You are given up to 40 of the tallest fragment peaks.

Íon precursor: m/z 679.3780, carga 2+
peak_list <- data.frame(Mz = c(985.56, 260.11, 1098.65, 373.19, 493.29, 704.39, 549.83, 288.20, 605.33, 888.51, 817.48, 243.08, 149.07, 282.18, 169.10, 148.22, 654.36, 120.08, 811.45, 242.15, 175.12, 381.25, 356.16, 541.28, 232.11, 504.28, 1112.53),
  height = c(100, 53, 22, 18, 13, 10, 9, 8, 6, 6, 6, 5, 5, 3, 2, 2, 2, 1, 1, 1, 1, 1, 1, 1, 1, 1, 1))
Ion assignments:
985.56 → y9
260.11 → b2
1098.65 → y10
373.19 → b3
493.29 → y9++
704.39 → y6
549.83 → y10++
288.20 → y2
605.33 → y5
888.51 → y8
817.48 → y7
243.08 → b2-NH3
282.18 → int(LPA)
169.10 → int(PA)
654.36 → b6
242.15 → int(QL)
175.12 → y1
381.25 → int(PAIV)
356.16 → b3-NH3
541.28 → b5
232.11 → a2
504.28 → y4
Possible sequences:
#1 MQLPAIVTTDLR (99%)
Molecular formula: C59H104N16O18S; Calculated monoisotopic mass: 1356.7435 Da; Bonds covered: 9 of 11; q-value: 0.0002; Observed mass: 1356.741 Da; Order taken from the database: M1-Q2, T9-D10

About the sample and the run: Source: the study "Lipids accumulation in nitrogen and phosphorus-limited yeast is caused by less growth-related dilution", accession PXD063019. The study covers Yarrowia lipolytica and Rhodotorula toruloides. The study tests whether lipid accumulation in nitrogen- or phosphorus-limited oleaginous yeasts comes from higher lipid biosynthetic flux or from less dilution by growth, using 13C-glucose tracing and quantitative proteomics in Rhodotorula toruloides and Yarrowia lipolytica. These runs are label-free, absolute-quantification proteomics of R. toruloides lysate spiked with the UPS2 standard and fractionated by reverse-phase HPLC. Sample details: strain: IFO0880; material: cells; method: label-free data-dependent acquisition, Orbitrap Fusion Lumos. The proteins had been digested by trypsin. MS/MS fragmentation: HCD.